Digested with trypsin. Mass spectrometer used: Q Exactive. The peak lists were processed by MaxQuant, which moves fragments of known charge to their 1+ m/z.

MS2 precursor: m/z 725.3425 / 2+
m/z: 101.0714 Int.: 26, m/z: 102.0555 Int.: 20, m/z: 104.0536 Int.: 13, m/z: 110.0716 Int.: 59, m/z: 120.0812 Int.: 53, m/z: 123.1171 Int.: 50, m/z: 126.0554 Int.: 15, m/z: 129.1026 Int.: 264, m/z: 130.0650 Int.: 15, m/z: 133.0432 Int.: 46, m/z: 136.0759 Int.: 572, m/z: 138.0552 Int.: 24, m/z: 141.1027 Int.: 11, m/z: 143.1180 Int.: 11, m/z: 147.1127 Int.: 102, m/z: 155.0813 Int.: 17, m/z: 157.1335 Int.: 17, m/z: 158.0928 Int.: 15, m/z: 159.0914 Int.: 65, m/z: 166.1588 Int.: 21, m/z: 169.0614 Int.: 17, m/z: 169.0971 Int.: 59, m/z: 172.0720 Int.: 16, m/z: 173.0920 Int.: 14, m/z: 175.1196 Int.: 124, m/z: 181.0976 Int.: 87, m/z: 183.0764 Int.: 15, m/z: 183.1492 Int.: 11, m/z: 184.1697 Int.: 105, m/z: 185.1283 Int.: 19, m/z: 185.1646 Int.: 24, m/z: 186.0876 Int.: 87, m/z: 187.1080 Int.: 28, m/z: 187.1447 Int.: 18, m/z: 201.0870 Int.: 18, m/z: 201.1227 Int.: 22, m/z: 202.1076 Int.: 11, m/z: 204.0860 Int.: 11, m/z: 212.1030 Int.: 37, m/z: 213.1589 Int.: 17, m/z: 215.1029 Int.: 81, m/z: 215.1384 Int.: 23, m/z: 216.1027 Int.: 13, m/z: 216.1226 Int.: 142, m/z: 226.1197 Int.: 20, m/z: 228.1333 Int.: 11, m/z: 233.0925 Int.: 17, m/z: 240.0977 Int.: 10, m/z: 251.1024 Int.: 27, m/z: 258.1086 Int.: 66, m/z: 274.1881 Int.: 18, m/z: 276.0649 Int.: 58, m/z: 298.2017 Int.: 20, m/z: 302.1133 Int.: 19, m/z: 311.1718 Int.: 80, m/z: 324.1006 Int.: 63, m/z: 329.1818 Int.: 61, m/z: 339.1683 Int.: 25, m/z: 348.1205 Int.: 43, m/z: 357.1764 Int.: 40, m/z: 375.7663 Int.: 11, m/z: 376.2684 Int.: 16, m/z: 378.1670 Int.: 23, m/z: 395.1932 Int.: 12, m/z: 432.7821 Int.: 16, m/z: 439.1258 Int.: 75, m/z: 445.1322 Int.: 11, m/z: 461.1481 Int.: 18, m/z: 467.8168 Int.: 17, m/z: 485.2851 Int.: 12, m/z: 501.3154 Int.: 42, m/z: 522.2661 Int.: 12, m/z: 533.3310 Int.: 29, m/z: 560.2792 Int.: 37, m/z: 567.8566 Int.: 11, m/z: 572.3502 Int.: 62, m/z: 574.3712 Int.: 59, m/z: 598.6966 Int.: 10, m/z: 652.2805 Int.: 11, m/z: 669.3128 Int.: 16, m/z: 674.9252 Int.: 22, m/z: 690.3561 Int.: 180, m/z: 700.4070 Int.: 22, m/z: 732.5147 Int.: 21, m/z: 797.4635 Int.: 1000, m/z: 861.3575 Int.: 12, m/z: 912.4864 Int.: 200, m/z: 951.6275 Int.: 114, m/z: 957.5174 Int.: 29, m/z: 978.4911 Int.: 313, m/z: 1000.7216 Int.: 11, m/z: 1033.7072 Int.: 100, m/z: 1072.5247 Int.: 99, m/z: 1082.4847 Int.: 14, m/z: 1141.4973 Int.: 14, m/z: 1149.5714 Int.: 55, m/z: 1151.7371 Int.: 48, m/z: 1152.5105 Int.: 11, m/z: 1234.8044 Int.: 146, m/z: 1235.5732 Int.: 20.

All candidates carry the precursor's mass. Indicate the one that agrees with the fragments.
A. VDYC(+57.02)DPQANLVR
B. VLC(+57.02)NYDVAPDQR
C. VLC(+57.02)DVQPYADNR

Option A: VDYC(+57.02)DPQANLVR. Ion types: b and y; matched: 11 for A, 2 for B and 2 for C.

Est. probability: 99%
Labelled peaks: y7 (797.4635) | imm Y (136.0759) | y8 (912.4864) | y1 (175.1196) | y9 (1072.5247) | b2 (215.1029) | internal DYC(+57.02) (439.1258) | y5 (572.3502) | imm C(cam) (133.0432) | y4 (501.3154) | a2 (187.1080) | imm Q (101.0714) | b3 (378.1670) | y6 (700.4070) | y10 (1235.5732) | y2 (274.1881) | y1-NH3 (158.0928)